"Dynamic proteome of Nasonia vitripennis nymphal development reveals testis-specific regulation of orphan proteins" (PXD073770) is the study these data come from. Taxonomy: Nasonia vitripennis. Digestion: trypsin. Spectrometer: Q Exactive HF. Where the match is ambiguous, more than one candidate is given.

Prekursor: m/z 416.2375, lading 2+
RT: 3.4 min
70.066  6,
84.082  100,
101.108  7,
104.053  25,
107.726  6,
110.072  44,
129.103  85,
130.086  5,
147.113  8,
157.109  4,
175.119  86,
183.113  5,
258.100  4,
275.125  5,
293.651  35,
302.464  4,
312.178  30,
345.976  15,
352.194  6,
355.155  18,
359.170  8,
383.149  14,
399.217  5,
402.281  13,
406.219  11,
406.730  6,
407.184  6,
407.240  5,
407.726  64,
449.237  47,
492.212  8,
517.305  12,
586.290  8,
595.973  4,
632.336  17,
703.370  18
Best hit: KADDVKR
Match confidence: 99%
Molecular formula: C34H62N12O12 | Theoretical neutral mass: 830.4610 Da | Precursor mass error: -0.7 ppm | Bonds covered: 5 of 6 | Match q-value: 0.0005 | Protein match: Isocitrate dehydrogenase [NADP] (A0A7M7GAJ9) | Protein positions: 450-456 | Protein's organism: Nasonia vitripennis | Stretches of unproven order: V5-K6
Peaks accounted for: 175.12 is y1, 402.28 is y3, 517.31 is y4, 632.34 is y5, 703.37 is y6, 352.19 is y6^2+, 157.11 is y1-H2O, 183.11 is b2-NH3, 101.11 is a1, 407.24 is prec-H2O^2+, 407.73 is prec-NH3^2+, 84.08 is immonium K-NH3